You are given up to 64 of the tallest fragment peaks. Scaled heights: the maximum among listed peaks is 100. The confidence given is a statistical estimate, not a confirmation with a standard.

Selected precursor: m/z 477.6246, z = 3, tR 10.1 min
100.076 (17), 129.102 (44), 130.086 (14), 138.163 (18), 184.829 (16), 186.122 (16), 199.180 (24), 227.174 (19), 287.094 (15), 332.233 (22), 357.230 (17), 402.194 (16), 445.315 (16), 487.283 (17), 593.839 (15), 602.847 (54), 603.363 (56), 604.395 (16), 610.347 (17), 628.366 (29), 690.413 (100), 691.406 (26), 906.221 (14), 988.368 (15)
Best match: LIKDGTISGTIGKK
Chance of being right: 90%
Modified residues: none
Molecular formula: C63H115N17O20
Precursor mass error: +1.1 ppm
Bond coverage: 5 of 13
Protein's organism: Eubacterium maltosivorans
Precursor neutral mass: 1429.852 Da
Residues the ladder does not order: K3-T6, S8-T10, G12-K14
Identified fragments:
ion	m/z
y1-H2O	129.102
y1-NH3	130.086
int(GK)	186.122
a2	199.180
b2	227.174
y3	332.233
int(KDGT)	402.194
y4	445.315
y12-H2O++	593.839
y12++	602.847
b6-H2O	610.347
b6	628.366
y7	690.413

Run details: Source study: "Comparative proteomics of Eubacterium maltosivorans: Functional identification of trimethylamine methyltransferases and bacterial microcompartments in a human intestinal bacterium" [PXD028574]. The biological source of the sample is Eubacterium maltosivorans. Sample details: material: cells; medium: basal medium with 2.5 g/L peptone and 2.5 g/L yeast extract; time: late exponential phase. Digestion: trypsin. For these measurements the instrument was Orbitrap Exploris 480 and fragmentation was done by HCD.